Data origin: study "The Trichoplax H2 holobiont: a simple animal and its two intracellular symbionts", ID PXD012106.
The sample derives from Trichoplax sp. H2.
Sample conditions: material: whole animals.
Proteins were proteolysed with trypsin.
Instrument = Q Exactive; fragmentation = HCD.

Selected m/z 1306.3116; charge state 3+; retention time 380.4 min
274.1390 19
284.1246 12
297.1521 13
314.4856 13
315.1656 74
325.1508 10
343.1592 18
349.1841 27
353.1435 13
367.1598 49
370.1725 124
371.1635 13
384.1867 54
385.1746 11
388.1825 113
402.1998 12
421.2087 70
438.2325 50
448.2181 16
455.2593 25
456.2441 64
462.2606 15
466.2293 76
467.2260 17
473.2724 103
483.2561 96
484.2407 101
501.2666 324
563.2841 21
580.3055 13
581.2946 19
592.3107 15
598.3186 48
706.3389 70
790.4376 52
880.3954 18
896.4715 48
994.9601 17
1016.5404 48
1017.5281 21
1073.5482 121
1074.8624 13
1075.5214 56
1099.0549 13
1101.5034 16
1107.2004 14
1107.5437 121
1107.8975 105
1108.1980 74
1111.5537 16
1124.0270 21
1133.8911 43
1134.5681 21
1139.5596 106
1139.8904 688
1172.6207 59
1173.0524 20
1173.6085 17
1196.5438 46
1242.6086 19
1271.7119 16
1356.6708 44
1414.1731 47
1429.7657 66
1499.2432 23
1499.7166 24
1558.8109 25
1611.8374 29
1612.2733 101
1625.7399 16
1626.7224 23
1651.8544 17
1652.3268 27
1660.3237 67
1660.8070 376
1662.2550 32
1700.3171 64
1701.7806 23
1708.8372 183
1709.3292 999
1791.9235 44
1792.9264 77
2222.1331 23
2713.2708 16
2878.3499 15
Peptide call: SVSNLPPPEGIDVEFDEVSNPHQGTVVGPEGGTLISSR (90%)
Formula: C169H266N46O61; Backbone bonds with an ion: 14 of 37; Observed mass: 3915.913 Da; Order taken from the database: S1-S3, P7-N20, P21-Q23, G24-T25, G31-L34, S36-R38
Ions assigned: [(349.1841, "y3"), (462.2606, "y4"), (790.4376, "y8"), (1016.5404, "y10"), (1073.5482, "y11"), (1172.6207, "y12"), (1271.7119, "y13"), (1429.7657, "y15"), (1791.9235, "y18"), (896.4715, "y18^2"), (1660.3237, "y32^2"), (1708.8372, "y33^2"), (274.1390, "b3"), (388.1825, "b4"), (501.2666, "b5"), (598.3186, "b6"), (1499.7166, "b29^2"), (1700.3171, "y33-17^2"), (370.1725, "b4-18"), (371.1635, "b4-17"), (483.2561, "b5-18"), (484.2407, "b5-17"), (580.3055, "b6-18"), (581.2946, "b6-17"), (1414.1731, "b27-17^2"), (1612.2733, "b32-18^2"), (473.2724, "a5"), (284.1246, "int(PEG)"), (315.1656, "int(SNL)"), (421.2087, "int(PPPE)"), (1792.9264, "y18+i")]